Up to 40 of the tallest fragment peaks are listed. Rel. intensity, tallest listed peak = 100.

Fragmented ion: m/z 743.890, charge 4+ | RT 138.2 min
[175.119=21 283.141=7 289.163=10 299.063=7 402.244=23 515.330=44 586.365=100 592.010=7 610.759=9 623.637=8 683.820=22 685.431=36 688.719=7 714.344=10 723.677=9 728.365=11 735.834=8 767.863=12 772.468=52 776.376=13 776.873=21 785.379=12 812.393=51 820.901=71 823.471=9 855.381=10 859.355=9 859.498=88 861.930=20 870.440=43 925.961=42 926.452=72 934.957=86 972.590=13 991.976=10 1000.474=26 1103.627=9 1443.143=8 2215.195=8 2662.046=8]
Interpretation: QSPEHNLTHPELSVAVEMLSSVALINR as its M+1 isotope [very likely]
Modifications: none | Chemical formula: C128H211N37O42S | Calculated mass: 2970.5233 Da | Explained intensity: 87% | Protein match: Ras GTPase-activating-like protein IQGAP1 (IQGAP1, P46940) | Residues: 439-465 | Observed mass: 2971.531 Da (M+1 peak)
Peak annotations:
[175.119=21 [y1] 283.141=7 [?] 289.163=10 [y2] 299.063=7 [?] 402.244=23 [y3] 515.330=44 [y4] 586.365=100 [y5] 592.010=7 [?] 610.759=9 [?] 623.637=8 [b17^3] 683.820=22 [b12-NH3^2] 685.431=36 [y6] 688.719=7 [?] 714.344=10 [?] 723.677=9 [?] 728.365=11 [?] 735.834=8 [?] 767.863=12 [?] 772.468=52 [y7] 776.376=13 [b14-H2O^2] 776.873=21 [b14-NH3^2] 785.379=12 [b14^2] 812.393=51 [b15-NH3^2] 820.901=71 [b15^2] 823.471=9 [?] 855.381=10 [?] 859.355=9 [?] 859.498=88 [y8] 861.930=20 [b16-NH3^2] 870.440=43 [b16^2] 925.961=42 [b17-H2O^2] 926.452=72 [b17-NH3^2] 934.957=86 [b17^2] 972.590=13 [y9] 991.976=10 [b18-NH3^2] 1000.474=26 [b18^2] 1103.627=9 [y10] 1443.143=8 [?] 2215.195=8 [?] 2662.046=8 [?]]

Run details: Species of origin: Homo sapiens. Experimental condition: material: monocyte culture supernatant (secretome); method: SDS-PAGE in-gel digest, nanoLC-MS/MS Q Exactive HCD, label-free. Proteins were proteolysed with trypsin. Fragmentation: HCD.